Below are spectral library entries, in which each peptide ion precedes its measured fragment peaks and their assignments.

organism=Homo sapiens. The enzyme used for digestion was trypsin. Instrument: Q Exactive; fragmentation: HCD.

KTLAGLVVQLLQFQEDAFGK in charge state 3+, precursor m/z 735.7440
110.071	21	?
115.021	11	?
120.080	94	Imm-F
129.066	11	internal-AG
129.102	67	y1-H2O
130.086	17	y1-NH3
136.075	23	?
142.032	34	?
147.112	24	y1
160.043	12	?
165.102	12	?
175.118	20	?
186.123	14	y2-H2O
197.128	10	?
199.179	12	?
204.133	80	y2
214.153	11	internal-QL-CO
228.133	31	internal-VQ
231.112	14	?
233.041	13	?
241.080	13	?
242.149	41	internal-QL
259.106	11	?
276.134	19	internal-QF
341.217	16	internal-VQL
351.201	46	y3
355.235	17	internal-QLL
356.105	13	?
387.161	16	?
391.757	14	b8²⁺
422.238	26	y4
454.301	10	internal-VQLL
455.788	25	b9²⁺
471.218	12	y8²⁺
498.333	9	?
512.330	50	b10²⁺
526.244	10	y9-H2O²⁺
526.745	15	?
535.251	16	y9²⁺
537.261	25	y5
556.382	10	a6
568.873	18	b11²⁺
584.374	46	b6
591.794	11	y10²⁺
632.901	18	b12²⁺
655.448	13	a7
666.307	43	y6
683.442	82	b7
706.433	14	b13²⁺
777.341	21	y7-NH3
782.509	48	b8
794.359	41	y7
910.568	76	b9
941.431	100	y8
1023.651	59	b10
1025.672	10	?
1051.478	10	y9-H2O
1052.465	35	y9-NH3
1069.490	91	y9
1136.736	23	b11
1182.572	36	y10
1239.524	17	?
1264.787	9	b12
1295.647	13	y11
ID confidence: 0.99

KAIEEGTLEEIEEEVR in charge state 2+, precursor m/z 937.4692
110.071	17	?
112.087	5	Imm-R-NH3
115.086	5	?
116.070	7	?
129.102	100	?
130.107	5	?
136.075	6	?
141.102	5	?
155.117	13	?
157.133	14	internal-AI-CO
158.092	12	y1-NH3
172.144	5	a2
175.118	42	y1
182.128	12	b2-H2O
183.112	11	b2-NH3
185.128	9	internal-AI
187.143	4	internal-TL-CO
195.112	11	?
197.129	5	internal-TL-H2O
197.164	9	?
200.139	15	b2
212.139	4	?
213.086	8	?
213.123	7	?
215.138	17	internal-TL
231.097	6	internal-EE-CO
241.081	13	internal-EE-H2O
243.133	21	internal-IE
254.149	5	?
257.160	7	y2-NH3
259.092	21	internal-EE
270.108	5	?
274.187	30	y2
278.185	5	?
284.123	4	?
285.227	5	a3
295.212	11	b3-H2O
313.223	10	b3
354.168	5	internal-IEE-H2O
372.177	12	internal-IEE
381.136	6	?
383.191	6	?
399.145	6	?
403.229	9	y3
424.257	4	b4-H2O
512.233	7	?
532.271	13	y4
571.308	4	b5
661.313	8	y5
774.398	12	y6
804.400	6	?
804.729	7	?
805.058	4	?
903.438	12	y7
928.469	5	p-H2O²⁺
939.457	18	?
1032.481	12	y8
1145.564	10	y9
1206.088	5	?
1246.611	5	y10
1303.633	19	y11
1432.679	11	y12
1561.719	10	y13
1674.812	4	y14
ID confidence: 0.99

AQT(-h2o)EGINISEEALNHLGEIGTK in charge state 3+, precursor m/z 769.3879
110.071	100	Imm-H
115.021	9	?
120.080	24	?
129.102	58	y1-H2O
130.086	32	y1-NH3
136.075	39	?
143.117	21	internal-GI-CO
147.112	41	y1
155.080	10	?
159.091	12	?
169.133	11	?
171.112	14	internal-GI
175.118	23	?
183.076	21	b2-NH3
183.111	12	?
185.091	11	internal-T(-h2o)E-CO
187.070	12	internal-EG
195.075	8	internal-T(-h2o)E-H2O
200.103	16	b2
200.138	28	internal-IN-CO
213.086	16	internal-T(-h2o)E
217.081	15	internal-SE
222.086	15	?
222.147	9	?
228.134	22	internal-IN
248.160	12	y2
251.149	11	internal-HL
252.107	11	internal-NH
266.113	18	b3-NH3
270.108	13	internal-T(-h2o)EG
283.140	9	b3
285.156	10	internal-GIN
300.154	9	internal-EGI
305.181	26	y3
346.122	8	internal-SEE
365.190	11	internal-LNH
367.159	10	?
381.138	15	?
418.265	19	y4
452.174	13	b5-NH3
604.329	26	y6
679.304	9	b7-NH3
697.345	10	y13-NH3²⁺
703.025	28	y20³⁺
717.414	18	y7
740.366	8	?
749.377	19	y14²⁺
758.047	10	?
762.388	9	?
763.393	18	p-H2O³⁺
763.717	88	p-NH3³⁺
765.368	9	?
771.348	74	?
819.409	11	?
854.470	18	y8
862.946	15	y16²⁺
863.441	18	y16²⁺+i
947.994	14	y18²⁺
968.514	19	y9
1012.516	14	y19²⁺
1054.034	10	y20²⁺
1081.597	10	y10
1152.622	9	?
1497.761	10	y14
ID confidence: 0.90